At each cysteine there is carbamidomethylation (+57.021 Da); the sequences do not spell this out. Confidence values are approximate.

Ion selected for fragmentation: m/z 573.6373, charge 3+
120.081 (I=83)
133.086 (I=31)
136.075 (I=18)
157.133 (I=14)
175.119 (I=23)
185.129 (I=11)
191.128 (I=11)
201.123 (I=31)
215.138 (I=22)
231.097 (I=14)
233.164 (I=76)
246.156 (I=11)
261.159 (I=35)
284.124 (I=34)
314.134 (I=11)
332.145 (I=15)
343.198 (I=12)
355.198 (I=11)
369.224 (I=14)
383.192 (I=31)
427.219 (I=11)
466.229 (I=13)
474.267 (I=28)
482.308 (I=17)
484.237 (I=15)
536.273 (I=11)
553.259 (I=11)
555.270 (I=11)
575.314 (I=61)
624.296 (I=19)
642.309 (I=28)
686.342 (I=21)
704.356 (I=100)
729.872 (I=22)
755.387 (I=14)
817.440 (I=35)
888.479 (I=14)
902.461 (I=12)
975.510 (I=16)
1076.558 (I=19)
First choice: FLPGEVTSAIETS(+27.99)LAR (probable)
Modifications: formylation on S13; Formula: C76H123N19O26; Calculated mass: 1717.8887 Da; Share of listed intensity explained: 71%; Neutral mass: 1717.890 Da
Matched peaks:
120.081 (I=83) [immonium F]
133.086 (I=31) [?]
136.075 (I=18) [?]
157.133 (I=14) [internal-AI-CO]
175.119 (I=23) [y1]
185.129 (I=11) [internal-AI]
191.128 (I=11) [?]
201.123 (I=31) [internal-VT]
215.138 (I=22) [?]
231.097 (I=14) [internal-ET]
233.164 (I=76) [a2]
246.156 (I=11) [y2]
261.159 (I=35) [b2]
284.124 (I=34) [internal-PGE]
314.134 (I=11) [?]
332.145 (I=15) [?]
343.198 (I=12) [?]
355.198 (I=11) [?]
369.224 (I=14) [?]
383.192 (I=31) [internal-PGEV]
427.219 (I=11) [?]
466.229 (I=13) [?]
474.267 (I=28) [y4]
482.308 (I=17) [?]
484.237 (I=15) [internal-PGEVT]
536.273 (I=11) [?]
553.259 (I=11) [?]
555.270 (I=11) [?]
575.314 (I=61) [y5]
624.296 (I=19) [?]
642.309 (I=28) [?]
686.342 (I=21) [y6-H2O]
704.356 (I=100) [y6]
729.872 (I=22) [y14++]
755.387 (I=14) [?]
817.440 (I=35) [y7]
888.479 (I=14) [y8]
902.461 (I=12) [b9]
975.510 (I=16) [y9]
1076.558 (I=19) [y10]

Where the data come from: The sample: organism: Synechococcus; treatment: uninfected. Protease used: trypsin. Acquisition details: instrument Q Exactive, fragmentation HCD.